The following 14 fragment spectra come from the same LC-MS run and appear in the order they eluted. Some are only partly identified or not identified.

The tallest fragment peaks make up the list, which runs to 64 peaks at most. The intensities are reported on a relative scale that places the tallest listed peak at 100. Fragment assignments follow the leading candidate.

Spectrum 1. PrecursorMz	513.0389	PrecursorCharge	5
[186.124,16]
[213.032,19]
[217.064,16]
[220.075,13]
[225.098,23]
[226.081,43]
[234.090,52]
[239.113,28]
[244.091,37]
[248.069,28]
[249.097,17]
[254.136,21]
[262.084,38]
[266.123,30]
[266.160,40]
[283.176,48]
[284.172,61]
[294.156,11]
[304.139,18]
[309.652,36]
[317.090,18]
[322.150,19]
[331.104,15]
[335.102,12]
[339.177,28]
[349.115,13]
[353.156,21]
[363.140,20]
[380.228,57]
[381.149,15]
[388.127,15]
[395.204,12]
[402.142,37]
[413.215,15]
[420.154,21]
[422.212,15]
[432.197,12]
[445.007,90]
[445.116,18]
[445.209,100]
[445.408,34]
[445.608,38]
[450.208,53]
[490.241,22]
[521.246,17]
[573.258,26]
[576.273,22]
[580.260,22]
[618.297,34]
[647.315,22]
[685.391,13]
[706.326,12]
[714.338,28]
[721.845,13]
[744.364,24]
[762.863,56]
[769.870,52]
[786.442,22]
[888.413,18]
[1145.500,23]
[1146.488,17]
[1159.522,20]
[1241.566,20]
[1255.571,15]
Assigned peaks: 284.17 (y(2)+); 413.22 (y(3)+); 576.27 (y(4)+); 647.32 (y(5)+); 744.36 (y(6)+); 888.41 (y(8)+); 1145.50 (y(10)+); 573.26 (y(10)++); 714.34 (y(13)++); 762.86 (y(14)++); 262.08 (b(2)+); 349.12 (b(3)+); 420.15 (b(4)+); 266.16 (y(2)-H2O+); 395.20 (y(3)-H2O+); 1255.57 (y(11)-H2O+); 331.10 (b(3)-H2O+); 402.14 (b(4)-H2O+); 234.09 (a(2)+); 283.18 (int. PGK); 304.14 (int. PSH-H2O); 322.15 (int. PSH); 353.16 (int. SHQ); 380.23 (int. PPGK); 450.21 (int. PSHQ); 490.24 (int. PAPSH); 618.30 (int. PAPSHQ)
Peptide: SC[Propionamide]SAPAPSHQPPGKPC[Carbamidomethyl]SGPAYEHK [75%]

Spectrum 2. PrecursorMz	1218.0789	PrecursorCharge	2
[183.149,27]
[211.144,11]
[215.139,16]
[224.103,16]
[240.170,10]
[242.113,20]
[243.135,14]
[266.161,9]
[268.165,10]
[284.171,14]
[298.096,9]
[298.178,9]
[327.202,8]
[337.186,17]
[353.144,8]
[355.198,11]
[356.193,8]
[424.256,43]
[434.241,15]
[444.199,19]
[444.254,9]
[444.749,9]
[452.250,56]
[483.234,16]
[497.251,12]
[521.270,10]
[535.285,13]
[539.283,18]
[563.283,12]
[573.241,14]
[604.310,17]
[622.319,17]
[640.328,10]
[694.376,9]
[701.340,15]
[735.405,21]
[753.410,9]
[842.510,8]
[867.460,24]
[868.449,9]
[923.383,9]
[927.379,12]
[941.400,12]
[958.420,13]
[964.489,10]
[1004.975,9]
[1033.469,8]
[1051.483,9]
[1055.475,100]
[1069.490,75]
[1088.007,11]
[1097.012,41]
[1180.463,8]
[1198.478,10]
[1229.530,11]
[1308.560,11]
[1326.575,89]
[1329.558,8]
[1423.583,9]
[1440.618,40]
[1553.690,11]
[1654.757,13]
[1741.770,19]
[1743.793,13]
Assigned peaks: 284.17 (y(2)+); 444.20 (y(3)+); 573.24 (y(4)+); 701.34 (y(5)+); 958.42 (y(7)+); 1055.48 (y(8)+); 1229.53 (y(9)+); 1326.58 (y(10)+); 1440.62 (y(11)+); 1553.69 (y(12)+); 1654.76 (y(13)+); 1741.77 (y(14)+); 1004.98 (y(17)++); 1097.01 (y(19)++); 243.14 (b(2)+); 694.38 (b(7)+); 266.16 (y(2)-H2O+); 941.40 (y(7)-NH3+); 1308.56 (y(10)-H2O+); 1423.58 (y(11)-NH3+); 1088.01 (y(19)-H2O++); 563.28 (b(6)-H2O+); 215.14 (a(2)+); 183.15 (int. PI-CO); 211.14 (int. PI); 224.10 (int. PSG-H2O); 242.11 (int. PSG); 268.17 (int. GPI); 298.10 (int. C[Carbamidomethyl]H); 298.18 (int. PIS); 355.20 (int. SGPI); 452.25 (int. PSGPI); 483.23 (int. PPC[Carbamidomethyl]K); 539.28 (int. PSGPIS)
Peptide: LEPSGPISTINPC[Propionamide]PPC[Carbamidomethyl]KEC[Carbamidomethyl]HK [90%]

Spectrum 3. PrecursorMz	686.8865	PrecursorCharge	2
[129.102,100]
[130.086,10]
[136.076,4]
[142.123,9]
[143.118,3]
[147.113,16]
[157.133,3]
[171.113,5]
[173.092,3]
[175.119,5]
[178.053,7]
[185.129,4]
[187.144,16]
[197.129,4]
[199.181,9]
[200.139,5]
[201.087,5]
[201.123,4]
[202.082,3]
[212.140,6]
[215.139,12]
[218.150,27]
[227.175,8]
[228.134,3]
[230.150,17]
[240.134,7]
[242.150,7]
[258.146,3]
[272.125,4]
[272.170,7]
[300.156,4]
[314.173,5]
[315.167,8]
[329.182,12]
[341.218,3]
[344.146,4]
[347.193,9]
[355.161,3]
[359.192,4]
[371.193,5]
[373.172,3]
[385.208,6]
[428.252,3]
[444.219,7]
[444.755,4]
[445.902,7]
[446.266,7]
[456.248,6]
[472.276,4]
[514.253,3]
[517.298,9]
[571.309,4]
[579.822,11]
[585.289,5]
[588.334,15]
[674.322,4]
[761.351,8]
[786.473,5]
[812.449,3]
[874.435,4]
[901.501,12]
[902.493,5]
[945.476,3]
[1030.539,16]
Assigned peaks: none
Peptide: none found

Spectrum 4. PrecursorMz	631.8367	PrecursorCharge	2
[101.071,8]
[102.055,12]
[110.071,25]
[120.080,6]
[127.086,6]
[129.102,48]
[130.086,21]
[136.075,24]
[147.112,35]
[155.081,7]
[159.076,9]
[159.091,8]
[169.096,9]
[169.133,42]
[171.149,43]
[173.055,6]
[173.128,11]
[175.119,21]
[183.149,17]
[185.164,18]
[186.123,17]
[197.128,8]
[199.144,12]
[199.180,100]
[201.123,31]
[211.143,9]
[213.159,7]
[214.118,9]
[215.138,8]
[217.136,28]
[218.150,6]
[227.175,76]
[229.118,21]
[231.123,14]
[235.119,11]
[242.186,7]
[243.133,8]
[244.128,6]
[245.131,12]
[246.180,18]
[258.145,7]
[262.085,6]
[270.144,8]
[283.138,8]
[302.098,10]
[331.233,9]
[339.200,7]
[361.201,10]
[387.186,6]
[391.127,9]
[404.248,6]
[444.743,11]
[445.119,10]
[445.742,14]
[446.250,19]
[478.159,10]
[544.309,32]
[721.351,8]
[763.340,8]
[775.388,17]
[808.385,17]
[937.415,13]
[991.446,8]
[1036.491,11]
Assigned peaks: 147.11 (y(1)+); 218.15 (y(2)+); 331.23 (y(3)+); 721.35 (y(6)+); 808.39 (y(7)+); 937.42 (y(8)+); 1036.49 (y(9)+); 227.18 (b(2)+); 129.10 (y(1)-H2O+); 130.09 (y(1)-NH3+); 201.12 (y(2)-NH3+); 199.18 (a(2)+); 391.13 (int. ESC[Propionamide]); 478.16 (int. SC[Propionamide]TD); 102.06 (Imm-E)
Peptide: ILVESC[Propionamide]TDIAK [70%]

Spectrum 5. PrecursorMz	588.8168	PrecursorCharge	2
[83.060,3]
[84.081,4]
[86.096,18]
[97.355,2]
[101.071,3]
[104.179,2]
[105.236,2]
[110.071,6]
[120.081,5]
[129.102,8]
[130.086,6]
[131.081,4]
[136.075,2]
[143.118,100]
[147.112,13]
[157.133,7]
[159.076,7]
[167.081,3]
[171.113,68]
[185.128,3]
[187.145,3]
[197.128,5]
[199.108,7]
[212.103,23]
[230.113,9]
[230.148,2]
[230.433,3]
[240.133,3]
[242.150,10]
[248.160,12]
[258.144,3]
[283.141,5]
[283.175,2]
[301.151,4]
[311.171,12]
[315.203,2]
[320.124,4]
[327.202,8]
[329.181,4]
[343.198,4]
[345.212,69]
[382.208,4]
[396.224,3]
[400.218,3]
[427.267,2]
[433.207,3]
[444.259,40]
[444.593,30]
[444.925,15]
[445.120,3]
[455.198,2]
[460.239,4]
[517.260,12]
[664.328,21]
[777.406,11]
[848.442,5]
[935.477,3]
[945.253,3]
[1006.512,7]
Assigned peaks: none
Peptide: no confident match

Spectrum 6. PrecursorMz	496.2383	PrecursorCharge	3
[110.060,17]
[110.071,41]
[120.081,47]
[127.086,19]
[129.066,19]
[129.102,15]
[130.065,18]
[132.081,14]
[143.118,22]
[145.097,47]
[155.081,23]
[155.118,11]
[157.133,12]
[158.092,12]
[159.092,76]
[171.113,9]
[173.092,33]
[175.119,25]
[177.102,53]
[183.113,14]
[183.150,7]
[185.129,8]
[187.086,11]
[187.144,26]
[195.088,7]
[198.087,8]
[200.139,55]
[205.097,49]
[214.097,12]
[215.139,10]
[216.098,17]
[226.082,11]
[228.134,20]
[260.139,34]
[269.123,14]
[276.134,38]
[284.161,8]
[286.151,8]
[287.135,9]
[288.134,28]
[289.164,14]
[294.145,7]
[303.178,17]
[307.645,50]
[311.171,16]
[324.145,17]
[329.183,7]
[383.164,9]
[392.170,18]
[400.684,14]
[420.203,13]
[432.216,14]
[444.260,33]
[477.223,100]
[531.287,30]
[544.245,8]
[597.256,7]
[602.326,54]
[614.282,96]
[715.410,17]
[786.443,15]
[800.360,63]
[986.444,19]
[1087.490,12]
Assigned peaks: 175.12 (y(1)+); 289.16 (y(3)+); 420.20 (y(4)+); 477.22 (y(5)+); 614.28 (y(6)+); 307.65 (y(6)++); 800.36 (y(7)+); 400.68 (y(7)++); 986.44 (y(8)+); 1087.49 (y(9)+); 544.25 (y(9)++); 173.09 (b(2)+); 287.14 (b(3)+); 158.09 (y(1)-NH3+); 597.26 (y(6)-NH3+); 392.17 (y(7)-NH3++); 155.08 (b(2)-H2O+); 269.12 (b(3)-H2O+); 145.10 (a(2)+); 187.14 (int. IT-CO); 195.09 (int. HG); 198.09 (int. TN-H2O); 200.14 (int. NI-CO); 215.14 (int. IT); 216.10 (int. TN); 228.13 (int. NI); 260.14 (int. TW-CO); 288.13 (int. TW); 311.17 (int. TNI-H2O); 324.15 (int. WH); 329.18 (int. TNI); 110.07 (Imm-H); 159.09 (Imm-W)
Peptide: ATNITWWHGMGGR [99%]

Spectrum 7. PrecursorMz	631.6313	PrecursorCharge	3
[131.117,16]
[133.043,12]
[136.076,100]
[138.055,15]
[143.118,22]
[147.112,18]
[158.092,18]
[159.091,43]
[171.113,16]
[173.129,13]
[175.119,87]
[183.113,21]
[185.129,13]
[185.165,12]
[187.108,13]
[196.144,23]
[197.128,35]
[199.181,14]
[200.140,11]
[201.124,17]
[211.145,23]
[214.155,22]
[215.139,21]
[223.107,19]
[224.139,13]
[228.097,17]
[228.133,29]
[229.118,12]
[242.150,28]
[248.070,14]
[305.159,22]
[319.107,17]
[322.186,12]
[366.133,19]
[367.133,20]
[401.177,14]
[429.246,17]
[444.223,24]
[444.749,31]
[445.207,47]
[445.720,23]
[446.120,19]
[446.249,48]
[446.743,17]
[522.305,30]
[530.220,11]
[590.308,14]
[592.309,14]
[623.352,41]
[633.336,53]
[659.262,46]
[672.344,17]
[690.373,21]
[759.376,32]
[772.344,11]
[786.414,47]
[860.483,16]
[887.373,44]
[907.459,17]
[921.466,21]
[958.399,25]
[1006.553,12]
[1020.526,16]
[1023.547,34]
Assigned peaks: 175.12 (y(1)+); 322.19 (y(2)+); 522.31 (y(4)+); 623.35 (y(5)+); 786.41 (y(6)+); 401.18 (b(3)+); 530.22 (b(4)+); 659.26 (b(5)+); 772.34 (b(6)+); 887.37 (b(7)+); 158.09 (y(1)-NH3+); 305.16 (y(2)-NH3+); 136.08 (Imm-Y)
Peptide: ERDEEIDAM[Oxidation]YTSLFR picked at isotope +2 [90%]

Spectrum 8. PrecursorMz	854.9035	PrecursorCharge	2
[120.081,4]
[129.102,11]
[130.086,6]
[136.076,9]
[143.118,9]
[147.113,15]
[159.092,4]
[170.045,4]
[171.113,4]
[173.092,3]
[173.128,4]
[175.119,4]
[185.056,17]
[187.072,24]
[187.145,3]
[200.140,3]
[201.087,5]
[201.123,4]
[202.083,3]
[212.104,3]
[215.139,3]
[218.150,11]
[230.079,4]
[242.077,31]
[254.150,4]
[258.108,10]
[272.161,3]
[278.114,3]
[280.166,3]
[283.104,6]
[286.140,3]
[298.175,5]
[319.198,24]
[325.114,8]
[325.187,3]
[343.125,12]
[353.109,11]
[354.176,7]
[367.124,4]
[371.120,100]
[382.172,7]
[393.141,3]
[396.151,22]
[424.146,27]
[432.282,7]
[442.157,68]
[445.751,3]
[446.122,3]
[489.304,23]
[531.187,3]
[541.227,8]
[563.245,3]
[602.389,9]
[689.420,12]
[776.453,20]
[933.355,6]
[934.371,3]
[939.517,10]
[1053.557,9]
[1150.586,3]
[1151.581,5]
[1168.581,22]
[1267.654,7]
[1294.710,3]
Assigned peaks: 147.11 (y(1)+); 218.15 (y(2)+); 319.20 (y(3)+); 432.28 (y(4)+); 489.30 (y(5)+); 602.39 (y(6)+); 689.42 (y(7)+); 776.45 (y(8)+); 939.52 (y(9)+); 1053.56 (y(10)+); 1168.58 (y(11)+); 1267.65 (y(12)+); 185.06 (b(2)+); 242.08 (b(3)+); 371.12 (b(4)+); 442.16 (b(5)+); 541.23 (b(6)+); 933.36 (b(9)+); 129.10 (y(1)-H2O+); 130.09 (y(1)-NH3+); 200.14 (y(2)-H2O+); 201.12 (y(2)-NH3+); 353.11 (b(4)-H2O+); 424.15 (b(5)-H2O+); 343.13 (a(4)+); 143.12 (int. AV-CO); 171.11 (int. AV); 173.09 (int. TA); 187.07 (int. GE); 187.15 (int. LT-CO); 201.09 (int. EA); 202.08 (int. DN-CO); 215.14 (int. LT); 230.08 (int. DN); 254.15 (int. GLT-H2O); 258.11 (int. GEA); 272.16 (int. GLT); 278.11 (int. NY); 286.14 (int. AVD); 393.14 (int. DNY); 136.08 (Imm-Y)
Peptide: SN[Ammonia-loss]GEAVDNYSSLGLTAK [70%]

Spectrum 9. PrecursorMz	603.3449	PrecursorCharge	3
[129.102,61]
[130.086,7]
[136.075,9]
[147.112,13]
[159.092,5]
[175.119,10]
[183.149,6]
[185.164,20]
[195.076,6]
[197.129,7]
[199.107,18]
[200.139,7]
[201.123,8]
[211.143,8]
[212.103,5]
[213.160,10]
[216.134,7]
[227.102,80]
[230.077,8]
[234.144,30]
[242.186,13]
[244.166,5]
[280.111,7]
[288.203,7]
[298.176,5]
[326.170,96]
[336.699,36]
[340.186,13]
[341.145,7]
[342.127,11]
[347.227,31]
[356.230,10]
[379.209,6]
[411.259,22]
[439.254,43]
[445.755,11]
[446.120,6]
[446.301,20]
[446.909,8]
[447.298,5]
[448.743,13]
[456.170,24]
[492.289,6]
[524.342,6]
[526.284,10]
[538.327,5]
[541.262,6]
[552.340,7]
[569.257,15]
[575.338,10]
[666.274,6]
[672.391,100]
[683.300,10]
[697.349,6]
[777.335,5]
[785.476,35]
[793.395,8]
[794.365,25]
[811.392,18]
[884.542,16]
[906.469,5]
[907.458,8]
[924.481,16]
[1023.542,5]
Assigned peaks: none
Peptide: none found

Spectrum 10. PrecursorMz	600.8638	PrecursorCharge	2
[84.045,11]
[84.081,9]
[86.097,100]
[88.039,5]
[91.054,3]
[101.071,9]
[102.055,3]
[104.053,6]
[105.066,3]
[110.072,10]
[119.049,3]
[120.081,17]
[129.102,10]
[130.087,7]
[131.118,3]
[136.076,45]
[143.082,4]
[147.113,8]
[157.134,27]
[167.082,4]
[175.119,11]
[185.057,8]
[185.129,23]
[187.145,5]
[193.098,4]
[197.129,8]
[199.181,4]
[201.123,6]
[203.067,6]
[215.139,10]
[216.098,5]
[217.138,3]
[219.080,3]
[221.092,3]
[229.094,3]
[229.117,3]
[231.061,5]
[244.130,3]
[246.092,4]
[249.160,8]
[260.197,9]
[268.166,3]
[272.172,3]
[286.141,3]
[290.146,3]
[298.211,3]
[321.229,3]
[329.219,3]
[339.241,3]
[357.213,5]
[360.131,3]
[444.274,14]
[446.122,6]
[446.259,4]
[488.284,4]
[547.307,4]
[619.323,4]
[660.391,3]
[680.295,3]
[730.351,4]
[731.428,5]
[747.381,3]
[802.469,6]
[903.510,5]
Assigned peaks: none
Peptide: unassigned

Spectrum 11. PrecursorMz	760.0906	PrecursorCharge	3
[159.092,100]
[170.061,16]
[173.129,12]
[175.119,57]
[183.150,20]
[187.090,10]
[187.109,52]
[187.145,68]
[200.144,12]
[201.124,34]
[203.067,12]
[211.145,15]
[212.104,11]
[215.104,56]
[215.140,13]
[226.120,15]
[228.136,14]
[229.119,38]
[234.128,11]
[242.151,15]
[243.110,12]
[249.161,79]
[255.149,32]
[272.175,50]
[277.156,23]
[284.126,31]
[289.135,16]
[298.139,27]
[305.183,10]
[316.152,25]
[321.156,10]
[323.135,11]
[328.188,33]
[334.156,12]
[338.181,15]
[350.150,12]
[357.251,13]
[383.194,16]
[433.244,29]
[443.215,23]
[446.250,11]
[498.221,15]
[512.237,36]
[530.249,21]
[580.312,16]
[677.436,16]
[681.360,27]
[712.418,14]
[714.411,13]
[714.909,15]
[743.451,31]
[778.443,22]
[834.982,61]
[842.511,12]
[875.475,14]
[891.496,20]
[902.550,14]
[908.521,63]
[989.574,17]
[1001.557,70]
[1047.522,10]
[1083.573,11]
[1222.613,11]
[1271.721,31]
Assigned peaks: 175.12 (y(1)+); 338.18 (y(2)+); 677.44 (y(5)+); 902.55 (y(7)+); 989.57 (y(8)+); 1271.72 (y(11)+); 714.41 (y(12)++); 778.44 (y(13)++); 834.98 (y(14)++); 908.52 (y(15)++); 1001.56 (y(16)++); 277.16 (b(2)+); 321.16 (y(2)-NH3+); 249.16 (a(2)+); 159.09 (Imm-W); 714.91 (y(12)++ M+1)
Peptide: LYWFLQRPGQSPQLLIYR [99%]

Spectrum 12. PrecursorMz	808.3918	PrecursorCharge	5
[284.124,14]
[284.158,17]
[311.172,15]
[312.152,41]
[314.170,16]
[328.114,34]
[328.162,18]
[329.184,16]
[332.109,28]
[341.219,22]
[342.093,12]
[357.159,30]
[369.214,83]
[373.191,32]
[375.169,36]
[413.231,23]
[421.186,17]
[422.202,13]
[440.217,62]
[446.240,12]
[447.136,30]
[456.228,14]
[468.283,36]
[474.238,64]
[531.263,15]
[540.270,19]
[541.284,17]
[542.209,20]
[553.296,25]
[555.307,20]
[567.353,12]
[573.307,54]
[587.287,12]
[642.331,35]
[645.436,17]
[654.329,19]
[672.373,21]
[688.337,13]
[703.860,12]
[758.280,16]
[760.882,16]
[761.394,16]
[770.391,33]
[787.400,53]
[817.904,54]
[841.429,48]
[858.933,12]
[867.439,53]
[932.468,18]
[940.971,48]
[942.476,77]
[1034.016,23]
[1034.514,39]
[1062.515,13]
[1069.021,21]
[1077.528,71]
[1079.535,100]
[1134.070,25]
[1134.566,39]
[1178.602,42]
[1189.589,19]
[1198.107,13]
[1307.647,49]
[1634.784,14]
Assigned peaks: 541.28 (y(4)+); 642.33 (y(5)+); 770.39 (y(6)+); 841.43 (y(7)+); 942.48 (y(8)+); 1079.54 (y(9)+); 540.27 (y(9)++); 1178.60 (y(10)+); 1307.65 (y(11)+); 654.33 (y(11)++); 703.86 (y(12)++); 760.88 (y(13)++); 817.90 (y(14)++); 867.44 (y(15)++); 940.97 (y(16)++); 1034.02 (y(17)++); 1077.53 (y(18)++); 1134.07 (y(19)++); 1198.11 (y(20)++); 375.17 (b(3)+); 474.24 (b(4)+); 573.31 (b(5)+); 672.37 (b(6)+); 787.40 (b(7)+); 1062.52 (y(9)-NH3+); 531.26 (y(9)-H2O++); 932.47 (y(16)-NH3++); 1069.02 (y(18)-NH3++); 1189.59 (y(20)-NH3++); 357.16 (b(3)-H2O+); 456.23 (b(4)-H2O+); 446.24 (a(4)+); 311.17 (int. QIS-H2O); 314.17 (int. VVD); 328.11 (int. DDP); 328.16 (int. VNN); 329.18 (int. QIS); 332.11 (int. SED); 341.22 (int. VQI); 373.19 (int. C[Propionamide]VV); 421.19 (int. SWF); 440.22 (int. PDVQ); 447.14 (int. SEDD); 553.30 (int. PDVQI); 1034.51 (y(17)++ M+1); 1134.57 (y(19)++ M+1)
Peptide: VTC[Propionamide]VVVDVSEDDPDVQISWFVNNVEVHTAQTQTHR [70%]

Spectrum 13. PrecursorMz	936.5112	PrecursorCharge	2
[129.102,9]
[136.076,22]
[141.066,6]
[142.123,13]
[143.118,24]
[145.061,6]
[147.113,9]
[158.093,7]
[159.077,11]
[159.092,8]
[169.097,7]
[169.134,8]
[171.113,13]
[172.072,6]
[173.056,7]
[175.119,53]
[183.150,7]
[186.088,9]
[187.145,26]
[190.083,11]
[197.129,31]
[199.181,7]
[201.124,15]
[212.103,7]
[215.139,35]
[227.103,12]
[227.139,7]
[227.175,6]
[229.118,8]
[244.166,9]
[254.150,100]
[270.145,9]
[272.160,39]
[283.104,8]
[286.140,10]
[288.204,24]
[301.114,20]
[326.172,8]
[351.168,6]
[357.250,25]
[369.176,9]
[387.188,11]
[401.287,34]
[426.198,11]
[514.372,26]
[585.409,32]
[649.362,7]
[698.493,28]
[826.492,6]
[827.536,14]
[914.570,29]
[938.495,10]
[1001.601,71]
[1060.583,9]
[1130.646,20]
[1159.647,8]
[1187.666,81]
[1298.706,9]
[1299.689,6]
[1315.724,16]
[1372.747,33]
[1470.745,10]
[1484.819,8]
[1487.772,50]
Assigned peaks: 175.12 (y(1)+); 288.20 (y(2)+); 401.29 (y(3)+); 514.37 (y(4)+); 585.41 (y(5)+); 698.49 (y(6)+); 827.54 (y(7)+); 914.57 (y(8)+); 1001.60 (y(9)+); 1130.65 (y(10)+); 1187.67 (y(11)+); 1315.72 (y(12)+); 1372.75 (y(13)+); 1487.77 (y(14)+); 215.14 (b(2)+); 272.16 (b(3)+); 158.09 (y(1)-NH3+); 1298.71 (y(12)-NH3+); 649.36 (y(12)-H2O++); 1470.75 (y(14)-NH3+); 197.13 (b(2)-H2O+); 254.15 (b(3)-H2O+); 187.15 (a(2)+); 244.17 (a(3)+); 141.07 (int. TG-H2O); 143.12 (int. GL-CO); 145.06 (int. N[Deamidated]G-CO); 159.08 (int. TG); 171.11 (int. GL); 173.06 (int. N[Deamidated]G); 186.09 (int. GQ); 199.18 (int. LL-CO); 201.12 (int. LN[Deamidated]-CO); 227.18 (int. LL); 229.12 (int. LN[Deamidated]); 286.14 (int. GLN[Deamidated]); 301.11 (int. N[Deamidated]GQ); 387.19 (int. TGLN[Deamidated])
Peptide: ITGLN[Deamidated]GQGESSELALLLR [99%]

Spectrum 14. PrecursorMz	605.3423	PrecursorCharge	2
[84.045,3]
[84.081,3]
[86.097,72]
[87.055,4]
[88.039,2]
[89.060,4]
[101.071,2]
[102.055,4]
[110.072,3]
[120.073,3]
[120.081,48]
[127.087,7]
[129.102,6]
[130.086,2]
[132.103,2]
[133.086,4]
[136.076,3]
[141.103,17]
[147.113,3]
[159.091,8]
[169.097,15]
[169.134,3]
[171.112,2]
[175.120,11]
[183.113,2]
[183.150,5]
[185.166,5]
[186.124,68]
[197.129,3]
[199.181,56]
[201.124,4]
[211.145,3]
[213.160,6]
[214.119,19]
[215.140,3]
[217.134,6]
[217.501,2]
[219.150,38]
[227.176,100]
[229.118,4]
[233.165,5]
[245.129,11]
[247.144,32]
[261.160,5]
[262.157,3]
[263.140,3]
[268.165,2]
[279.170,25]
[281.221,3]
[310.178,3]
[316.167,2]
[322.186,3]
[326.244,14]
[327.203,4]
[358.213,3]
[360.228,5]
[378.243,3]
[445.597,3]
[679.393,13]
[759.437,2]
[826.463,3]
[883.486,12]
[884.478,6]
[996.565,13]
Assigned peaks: 175.12 (y(1)+); 322.19 (y(2)+); 679.39 (y(5)+); 826.46 (y(6)+); 883.49 (y(7)+); 996.57 (y(8)+); 214.12 (b(2)+); 327.20 (b(3)+); 310.18 (b(3)-NH3+); 87.06 (a(1)+); 186.12 (a(2)+); 358.21 (int. PFI); 86.10 (Imm-L/I); 120.08 (Imm-F)
Peptide: NVLGFPFIFR [75%]

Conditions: The sample was digested using trypsin. Instrument: Q Exactive (fragmentation by HCD).